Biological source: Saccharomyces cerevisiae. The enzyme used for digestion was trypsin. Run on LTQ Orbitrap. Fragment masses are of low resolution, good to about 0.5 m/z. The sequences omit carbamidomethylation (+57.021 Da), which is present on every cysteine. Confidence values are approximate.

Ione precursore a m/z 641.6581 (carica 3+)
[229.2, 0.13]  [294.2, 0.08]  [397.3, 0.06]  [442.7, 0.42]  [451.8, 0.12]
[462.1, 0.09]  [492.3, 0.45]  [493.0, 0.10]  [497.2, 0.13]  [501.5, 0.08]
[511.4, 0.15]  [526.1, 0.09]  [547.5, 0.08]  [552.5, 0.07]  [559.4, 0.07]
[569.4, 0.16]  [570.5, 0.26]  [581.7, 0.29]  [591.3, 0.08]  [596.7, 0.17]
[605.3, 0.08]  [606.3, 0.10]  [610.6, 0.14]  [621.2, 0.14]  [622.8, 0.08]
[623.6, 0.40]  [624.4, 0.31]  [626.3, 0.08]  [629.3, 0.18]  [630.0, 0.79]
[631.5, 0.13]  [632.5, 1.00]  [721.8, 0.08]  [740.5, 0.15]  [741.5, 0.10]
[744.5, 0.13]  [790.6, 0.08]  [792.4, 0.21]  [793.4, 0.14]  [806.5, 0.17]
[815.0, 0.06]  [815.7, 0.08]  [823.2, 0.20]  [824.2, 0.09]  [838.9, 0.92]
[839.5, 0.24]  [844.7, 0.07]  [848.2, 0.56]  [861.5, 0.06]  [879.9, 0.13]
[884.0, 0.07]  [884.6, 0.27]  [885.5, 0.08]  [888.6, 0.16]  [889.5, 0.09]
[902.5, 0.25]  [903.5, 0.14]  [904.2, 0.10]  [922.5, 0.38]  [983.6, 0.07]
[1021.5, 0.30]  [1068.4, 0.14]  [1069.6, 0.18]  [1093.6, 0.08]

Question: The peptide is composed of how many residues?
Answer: The peptide is 17 residues long.

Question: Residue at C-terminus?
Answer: Lysine (K).

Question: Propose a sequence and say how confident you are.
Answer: VEDLK[Label:13C(6)]ESDVGTNCGLFK[Label:13C(6)], probability 0.98

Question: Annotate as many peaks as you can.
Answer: b2 at 229.2, y8++ at 451.8, b8++ at 462.1, y9++ at 501.5, b9++ at 511.4, b5 at 591.3, y6 at 744.5, y14++ at 790.6, y15++ at 848.2, y8 at 902.5, y8 isotope at 903.5, b8 at 922.5, y9-H2O at 983.6, b9 at 1021.5

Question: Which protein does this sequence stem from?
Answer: T-complex protein 1 subunit gamma (CCT3, P39077), residues 340 to 356.

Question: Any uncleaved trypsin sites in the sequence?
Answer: Zero.

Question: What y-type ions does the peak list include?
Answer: y6, y8, y9, y14 and y15.

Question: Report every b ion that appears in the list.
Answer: b2, b5, b8 and b9.